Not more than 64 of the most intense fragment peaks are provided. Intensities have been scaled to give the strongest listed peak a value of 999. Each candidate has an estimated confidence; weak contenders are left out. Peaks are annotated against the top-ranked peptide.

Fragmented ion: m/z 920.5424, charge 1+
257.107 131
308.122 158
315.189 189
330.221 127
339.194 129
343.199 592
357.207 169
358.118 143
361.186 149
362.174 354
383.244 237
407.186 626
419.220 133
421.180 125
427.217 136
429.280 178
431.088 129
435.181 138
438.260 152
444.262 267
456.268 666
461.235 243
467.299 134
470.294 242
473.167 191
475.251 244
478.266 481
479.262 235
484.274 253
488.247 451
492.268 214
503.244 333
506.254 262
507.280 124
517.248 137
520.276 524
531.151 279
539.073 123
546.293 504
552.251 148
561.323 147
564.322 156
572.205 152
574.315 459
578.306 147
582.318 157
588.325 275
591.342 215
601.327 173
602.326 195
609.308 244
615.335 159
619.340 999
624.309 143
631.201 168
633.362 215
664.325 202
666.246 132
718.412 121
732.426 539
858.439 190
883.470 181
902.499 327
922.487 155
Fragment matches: 407.186: b4; 506.254: b5 +V; 619.340: b6 +I; 732.426: b7 +L; 488.247: b5-H2O; 601.327: b6-H2O; 478.266: a5; 591.342: a6; 902.499: prec-H2O; 308.122: int YSG; 357.207: int SGVI; 479.262: a5 M+1
Interpretation: VYSGVILGI
Estimated confidence: 95%
Not ruled out: none close
Modified residues: none | Elemental formula: C44H73N9O12 | Monoisotopic mass: 919.5379 Da | Cleavages seen: 4 of 8 | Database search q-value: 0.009 | Precursor neutral mass: 919.535 Da | Order not fixed by the main ion series: V1-G4, G8-I9

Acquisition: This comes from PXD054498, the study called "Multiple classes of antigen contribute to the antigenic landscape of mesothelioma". Organism: Homo sapiens. The sample: material: pleural effusion cells; clinical group: epithelioid malignant pleural mesothelioma; extract: HLA class I peptides (W6/32 immunoprecipitation). These peptides were analyzed without prior protease digestion. Acquisition instrument: Bruker Daltonics timsTOF series.